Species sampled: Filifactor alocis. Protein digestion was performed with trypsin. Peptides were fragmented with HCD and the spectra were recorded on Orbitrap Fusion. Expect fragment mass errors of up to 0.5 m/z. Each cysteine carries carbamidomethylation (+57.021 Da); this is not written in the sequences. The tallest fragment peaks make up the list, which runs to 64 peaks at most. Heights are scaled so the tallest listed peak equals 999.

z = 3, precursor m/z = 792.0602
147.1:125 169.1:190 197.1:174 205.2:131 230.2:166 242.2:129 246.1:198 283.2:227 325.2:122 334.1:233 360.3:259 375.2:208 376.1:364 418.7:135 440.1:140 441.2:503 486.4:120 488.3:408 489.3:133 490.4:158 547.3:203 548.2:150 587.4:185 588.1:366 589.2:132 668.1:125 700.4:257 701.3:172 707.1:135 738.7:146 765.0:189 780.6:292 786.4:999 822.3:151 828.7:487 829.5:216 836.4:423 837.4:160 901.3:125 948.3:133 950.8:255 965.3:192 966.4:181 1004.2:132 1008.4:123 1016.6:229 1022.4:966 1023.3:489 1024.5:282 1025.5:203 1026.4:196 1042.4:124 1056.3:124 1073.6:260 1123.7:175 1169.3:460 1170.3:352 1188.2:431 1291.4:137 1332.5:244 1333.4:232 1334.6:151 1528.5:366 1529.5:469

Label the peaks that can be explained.
147.1 y1, 246.1 y2, 375.2 y3, 547.3 y5, 707.1 y6, 836.4 y7, 418.7 y7²⁺, 965.3 y8, 1022.4 y9, 1169.3 y10, 1332.5 y11, 1528.5 y13, 765.0 y13²⁺, 828.7 y14²⁺, 1016.6 y17²⁺, 1123.7 y19²⁺, 230.2 b2, 1042.4 b9, 948.3 y8-NH3, 325.2 b3-H2O, 440.1 b4-H2O, 441.2 b4-NH3, 588.1 b5-NH3, 700.4 b6-H2O, 589.2 b5-NH3 13C, 837.4 y7 13C, 1023.3 y9 13C, 1170.3 y10 13C, 1333.4 y11 13C

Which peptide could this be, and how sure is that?
  QTLDFLKPVYFGEECTAEVK: firm

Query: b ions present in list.
b2 and b9.